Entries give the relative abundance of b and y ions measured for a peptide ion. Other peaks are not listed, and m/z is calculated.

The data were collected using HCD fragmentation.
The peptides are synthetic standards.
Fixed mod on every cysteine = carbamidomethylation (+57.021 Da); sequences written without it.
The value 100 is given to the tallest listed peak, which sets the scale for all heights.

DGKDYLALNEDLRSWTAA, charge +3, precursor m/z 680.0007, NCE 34
161.092|100.00 y2
173.056|2.00 b2
262.140|15.00 y3
301.151|14.00 b3
346.666|3.00 b6 2+
382.185|8.00 b7 2+
416.178|37.01 b4
438.727|1.00 b8 2+
448.219|1.00 y4
495.748|2.00 b9 2+
560.269|5.00 b10 2+
579.241|29.00 b5
638.320|2.00 y11 2+
674.325|7.00 b12 2+
691.352|15.00 y6
692.325|42.99 b6
752.376|9.00 b13 2+
763.362|70.02 b7
795.892|9.00 b14 2+
804.436|21.00 y7
876.446|18.99 b8
888.931|5.00 b15 2+
919.463|21.00 y8
939.455|7.00 b16 2+
990.489|3.00 b9
1048.506|10.00 y9
1162.549|13.00 y10
1234.559|3.00 b11

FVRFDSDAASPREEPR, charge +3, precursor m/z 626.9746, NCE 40
175.119|36.01 y1
247.144|7.00 b2
272.172|100.00 y2
392.209|4.00 y6 2+
401.214|4.00 y3
403.245|7.00 b3
434.203|4.00 b7 2+
435.725|2.00 y7 2+
469.722|1.00 b8 2+
471.244|1.00 y8 2+
506.762|23.00 y9 2+
530.257|7.00 y4
550.314|1.00 b4
607.792|9.00 y11 2+
665.341|16.00 b5
675.333|5.00 b12 2+
738.839|8.00 y13 2+
739.855|5.00 b13 2+
752.373|3.00 b6
804.376|9.00 b14 2+
867.400|37.01 b7
938.437|10.00 b8
1009.474|5.00 b9
1096.506|4.00 b10

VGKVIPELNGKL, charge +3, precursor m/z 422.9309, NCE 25
132.102|37.01 y1
260.197|7.00 y2
272.676|13.00 y5 2+
285.192|13.00 b3
297.702|18.99 b6 2+
317.218|18.99 y3
362.224|15.00 b7 2+
384.261|20.00 b4
385.724|64.99 y7 2+
431.261|60.01 y4
497.345|64.99 b5
544.345|49.00 y5
584.358|100.00 y11 2+
673.388|20.00 y6
723.440|66.99 b7
770.441|35.01 y7
883.525|7.00 y8

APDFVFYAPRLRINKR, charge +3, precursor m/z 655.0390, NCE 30
169.097|15.91 b2
175.119|45.45 y1
284.124|29.55 b3
400.267|2.27 y6 2+
431.193|18.19 b4
526.844|9.09 y8 2+
530.261|9.09 b5
562.362|15.91 y9 2+
643.894|36.38 y10 2+
717.428|100.00 y11 2+
766.962|54.55 y12 2+
840.496|38.65 y13 2+
894.999|29.55 b15 2+
898.010|61.38 y14 2+
946.536|11.36 y15 2+

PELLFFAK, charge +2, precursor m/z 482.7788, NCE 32
147.113|32.01 y1
218.150|30.00 y2
227.103|100.00 b2
340.187|46.00 b3
365.218|37.01 y3
453.271|15.00 b4
512.287|40.99 y4
600.339|13.00 b5
625.371|33.01 y5
738.455|81.01 y6
867.497|81.98 y7

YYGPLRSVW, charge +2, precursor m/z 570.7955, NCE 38
205.097|12.00 y1
327.134|6.00 b2
379.221|5.00 y6 2+
384.155|2.00 b3
547.299|5.00 y4
660.383|5.00 y5
750.393|2.00 b6
757.436|17.00 y6
814.457|100.00 y7
837.425|4.00 b7
936.494|2.00 b8
977.520|18.01 y8

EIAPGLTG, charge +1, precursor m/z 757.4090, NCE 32
177.087|5.00 y2
243.134|7.00 b2
290.171|4.00 y3
314.171|2.00 b3
347.193|1.00 y4
444.245|100.00 y5
468.245|4.00 b5
515.282|13.00 y6
581.329|3.00 b6
682.377|2.00 b7

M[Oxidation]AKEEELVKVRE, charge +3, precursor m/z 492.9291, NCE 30
219.080|10.00 b2
266.166|16.00 y4 2+
304.162|6.00 y2
315.700|20.00 y5 2+
347.175|3.00 b3
367.655|13.00 b6 2+
372.242|31.01 y6 2+
403.230|43.99 y3
424.197|6.00 b7 2+
436.764|21.00 y7 2+
476.217|5.00 b4
501.285|12.00 y8 2+
531.325|100.00 y4
565.806|56.98 y9 2+
605.260|13.00 b5
629.854|56.01 y10 2+
630.393|66.99 y5
665.372|25.00 y11 2+
734.303|40.99 b6
743.477|11.00 y6
847.387|23.00 b7
946.455|5.00 b8

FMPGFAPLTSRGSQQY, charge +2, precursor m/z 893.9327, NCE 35
182.081|3.00 y1
279.116|3.00 b2
310.140|2.00 y2
433.190|1.00 b4
520.262|4.00 y9 2+
568.788|5.00 y10 2+
604.307|2.00 y11 2+
651.296|1.00 b6
738.353|2.00 y6
754.878|7.00 y14 2+
825.385|7.00 y7
926.433|11.00 y8
1039.517|6.00 y9
1136.569|100.00 y10
1207.607|23.00 y11
1354.675|6.00 y12
1411.696|10.00 y13
1508.749|16.00 y14

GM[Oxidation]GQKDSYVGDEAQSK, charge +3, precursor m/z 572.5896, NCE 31
147.113|4.00 y1
205.064|5.00 b2
234.145|6.00 y2
362.203|5.00 y3
390.144|3.00 b4
417.204|7.00 y8 2+
433.241|12.00 y4
442.184|3.00 b8 2+
518.239|2.00 b5
562.283|17.00 y5
633.266|2.00 b6
663.812|2.00 y12 2+
677.310|20.00 y6
720.298|12.00 b7
734.332|100.00 y7
756.352|8.00 y14 2+
833.400|18.99 y8
883.361|41.99 b8
982.430|1.00 b9
1083.495|1.00 y10

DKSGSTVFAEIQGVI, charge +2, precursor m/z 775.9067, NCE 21
132.102|6.00 y1
231.170|9.00 y2
244.129|6.00 b2
288.192|12.00 y3
388.183|1.00 b4
416.250|18.99 y4
475.215|3.00 b5
511.743|2.00 b10 2+
529.334|10.00 y5
568.285|3.00 b11 2+
576.262|5.00 b6
632.314|12.00 b12 2+
658.377|8.00 y6
660.825|58.01 b13 2+
675.331|41.99 b7
710.359|100.00 b14 2+
729.414|9.00 y7
822.399|17.00 b8
876.483|21.00 y8
893.436|14.00 b9
975.551|2.00 y9
1022.479|14.00 b10
1135.563|18.01 b11
1263.622|15.00 b12
1307.684|2.00 y13
1320.643|9.00 b13
1419.711|2.00 b14